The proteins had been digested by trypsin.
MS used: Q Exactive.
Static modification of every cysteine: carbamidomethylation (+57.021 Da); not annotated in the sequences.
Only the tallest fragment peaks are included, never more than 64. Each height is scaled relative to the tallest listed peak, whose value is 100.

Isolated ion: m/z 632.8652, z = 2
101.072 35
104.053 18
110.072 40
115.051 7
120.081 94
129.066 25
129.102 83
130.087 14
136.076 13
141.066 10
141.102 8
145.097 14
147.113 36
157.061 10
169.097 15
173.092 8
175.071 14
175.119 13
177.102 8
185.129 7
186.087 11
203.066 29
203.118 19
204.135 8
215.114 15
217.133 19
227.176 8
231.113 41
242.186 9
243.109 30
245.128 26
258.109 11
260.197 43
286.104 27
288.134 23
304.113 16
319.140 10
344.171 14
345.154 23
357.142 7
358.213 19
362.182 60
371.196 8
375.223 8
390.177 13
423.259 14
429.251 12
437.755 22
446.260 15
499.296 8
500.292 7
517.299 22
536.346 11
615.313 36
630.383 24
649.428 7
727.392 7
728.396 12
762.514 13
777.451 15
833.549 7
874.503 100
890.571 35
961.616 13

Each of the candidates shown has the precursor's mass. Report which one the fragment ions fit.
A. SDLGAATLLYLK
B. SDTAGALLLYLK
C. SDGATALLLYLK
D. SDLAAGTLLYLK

Pick B, SDTAGALLLYLK.

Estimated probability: 0.90
Assignments: 147.113 (y_1 +K) | 260.197 (y_2 +L) | 423.259 (y_3 +Y) | 536.346 (y_4 +L) | 649.428 (y_5 +L) | 762.514 (y_6 +L) | 833.549 (y_7 +A) | 890.571 (y_8 +G) | 961.616 (y_9 +A) | 203.066 (b_2 +SD) | 304.113 (b_3 +T) | 129.102 (y_1-H2O) | 130.087 (y_1-NH3) | 242.186 (y_2-H2O) | 286.104 (b_3-H2O) | 357.142 (b_4-H2O) | 175.071 (a_2) | 136.076 (Y immonium)